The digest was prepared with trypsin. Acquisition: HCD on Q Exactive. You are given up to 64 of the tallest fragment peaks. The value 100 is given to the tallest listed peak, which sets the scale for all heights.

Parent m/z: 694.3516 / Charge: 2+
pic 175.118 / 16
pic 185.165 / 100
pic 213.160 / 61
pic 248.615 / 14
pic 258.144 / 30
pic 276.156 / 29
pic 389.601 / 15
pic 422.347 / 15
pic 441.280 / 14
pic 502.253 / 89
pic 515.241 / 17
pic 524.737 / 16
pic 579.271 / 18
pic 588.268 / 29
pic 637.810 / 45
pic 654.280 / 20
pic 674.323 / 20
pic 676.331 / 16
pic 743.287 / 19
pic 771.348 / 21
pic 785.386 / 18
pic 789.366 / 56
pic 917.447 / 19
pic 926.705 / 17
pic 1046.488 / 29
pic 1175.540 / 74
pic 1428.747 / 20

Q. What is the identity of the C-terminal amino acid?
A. Lysine, K.

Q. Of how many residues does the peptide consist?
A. 12 residues.

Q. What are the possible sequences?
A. IVEEKDATPEEK (very strong)

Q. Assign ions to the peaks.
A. 185.165: a2, 213.160: b2, 258.144: y2-H2O, 276.156: y2, 502.253: y4, 515.241: y9-NH3++, 579.271: y10-H2O++, 588.268: y10++, 637.810: y11++, 674.323: y6, 771.348: y7-H2O, 789.366: y7, 917.447: y8, 1046.488: y9, 1175.540: y10

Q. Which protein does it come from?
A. Bifunctional protein GlmU (glmU, O66863), residues 159 to 170.

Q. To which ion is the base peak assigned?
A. m/z 185.165 is due to a2, that is, the first 2 residues (IV), charge 1+, minus CO.

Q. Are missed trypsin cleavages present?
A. 1, C-terminal to K5.

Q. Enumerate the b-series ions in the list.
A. b2.